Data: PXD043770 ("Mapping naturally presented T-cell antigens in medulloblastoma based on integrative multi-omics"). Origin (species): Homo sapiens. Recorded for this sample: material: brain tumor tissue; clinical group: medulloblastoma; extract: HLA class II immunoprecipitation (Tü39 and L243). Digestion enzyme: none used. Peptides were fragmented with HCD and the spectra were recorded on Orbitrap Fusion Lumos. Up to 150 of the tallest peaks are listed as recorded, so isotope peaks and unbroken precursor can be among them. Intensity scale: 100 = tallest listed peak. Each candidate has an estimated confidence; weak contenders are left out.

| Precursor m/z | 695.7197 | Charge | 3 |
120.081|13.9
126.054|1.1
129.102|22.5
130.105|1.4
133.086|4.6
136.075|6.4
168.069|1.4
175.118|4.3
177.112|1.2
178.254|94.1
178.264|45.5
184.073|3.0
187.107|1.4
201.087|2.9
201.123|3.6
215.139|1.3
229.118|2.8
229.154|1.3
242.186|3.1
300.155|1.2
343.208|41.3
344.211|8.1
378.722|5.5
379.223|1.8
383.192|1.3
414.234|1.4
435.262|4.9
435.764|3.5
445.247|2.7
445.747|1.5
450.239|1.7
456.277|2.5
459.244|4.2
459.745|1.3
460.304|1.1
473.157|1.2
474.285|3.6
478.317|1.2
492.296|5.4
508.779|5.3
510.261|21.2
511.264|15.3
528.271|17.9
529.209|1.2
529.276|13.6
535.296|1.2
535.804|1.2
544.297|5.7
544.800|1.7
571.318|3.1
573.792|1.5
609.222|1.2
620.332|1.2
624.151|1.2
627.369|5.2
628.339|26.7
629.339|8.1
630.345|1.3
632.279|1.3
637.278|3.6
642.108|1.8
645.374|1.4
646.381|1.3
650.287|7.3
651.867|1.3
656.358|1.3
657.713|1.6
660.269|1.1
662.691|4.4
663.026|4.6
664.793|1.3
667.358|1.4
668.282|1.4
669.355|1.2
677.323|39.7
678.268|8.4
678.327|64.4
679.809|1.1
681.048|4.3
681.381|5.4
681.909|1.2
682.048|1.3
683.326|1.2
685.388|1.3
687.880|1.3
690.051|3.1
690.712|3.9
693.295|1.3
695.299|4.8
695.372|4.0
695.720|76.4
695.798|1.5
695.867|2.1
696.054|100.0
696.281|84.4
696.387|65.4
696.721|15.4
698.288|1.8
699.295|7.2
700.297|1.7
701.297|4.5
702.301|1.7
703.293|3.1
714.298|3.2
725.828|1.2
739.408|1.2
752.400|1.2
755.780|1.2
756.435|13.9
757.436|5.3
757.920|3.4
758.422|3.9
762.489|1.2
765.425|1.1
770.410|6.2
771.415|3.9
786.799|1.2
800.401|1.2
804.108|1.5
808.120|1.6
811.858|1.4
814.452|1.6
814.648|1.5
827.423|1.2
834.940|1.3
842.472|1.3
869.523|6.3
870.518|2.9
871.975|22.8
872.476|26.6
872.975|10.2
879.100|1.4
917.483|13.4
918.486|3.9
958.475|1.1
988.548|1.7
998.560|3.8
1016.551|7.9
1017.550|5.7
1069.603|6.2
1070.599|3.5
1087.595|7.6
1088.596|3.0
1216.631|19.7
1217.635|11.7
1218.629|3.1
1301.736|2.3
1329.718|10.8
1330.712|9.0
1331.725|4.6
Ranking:
1) DIVRANTFVAELKGLDPAR, confident, 99%
Modifications: none | Formula: C92H153N27O28 | Theoretical neutral mass: 2084.1378 Da | Precursor mass error: -0.3 ppm | Bond coverage: 12 of 18 | Protein's organism: Homo sapiens | Neutral mass: 2084.137 Da | Residues whose order the peaks leave open: D1-I2, V3-T7, P17-A18
Matched peaks: 175.12 = y1, 343.21 = y3, 571.32 = y5, 628.34 = y6, 756.44 = y7, 378.72 = y7^2, 869.52 = y8, 435.26 = y8^2, 998.56 = y9, 1069.60 = y10, 535.30 = y10^2, 229.12 = b2, 770.41 = b7, 917.48 = b8, 459.24 = b8^2, 1016.55 = b9, 508.78 = b9^2, 1087.60 = b10, 544.30 = b10^2, 1216.63 = b11, 1329.72 = b12, 757.92 = b14^2, 814.45 = b15^2, 871.98 = b16^2, 739.41 = y7-NH3, 752.40 = b7-H2O, 450.24 = b8-H2O^2, 656.36 = b12-H2O^2, 201.12 = a2, 690.05 = parent-NH3^3, 695.72 = parent^3, 300.16 = internal-VAE, 383.19 = internal-GLDP, 414.23 = internal-KGLD, 120.08 = F immonium, 344.21 = y3 isotope, 379.22 = y7^2 isotope, 435.76 = y8^2 isotope, 459.75 = b8^2 isotope, 544.80 = b10^2 isotope, 629.34 = y6 isotope, 630.35 = y6 2nd isotope, 696.05 = parent^3 isotope, 696.39 = parent^3 2nd isotope, 696.72 = parent^3 3rd isotope, 757.44 = y7 isotope, 758.42 = b14^2 isotope, 771.42 = b7 isotope, 870.52 = y8 isotope, 872.48 = b16^2 isotope, 872.98 = b16^2 2nd isotope, 918.49 = b8 isotope, 1017.55 = b9 isotope, 1070.60 = y10 isotope, 1088.60 = b10 isotope, 1217.64 = b11 isotope, 1218.63 = b11 2nd isotope, 1330.71 = b12 isotope, 1331.73 = b12 2nd isotope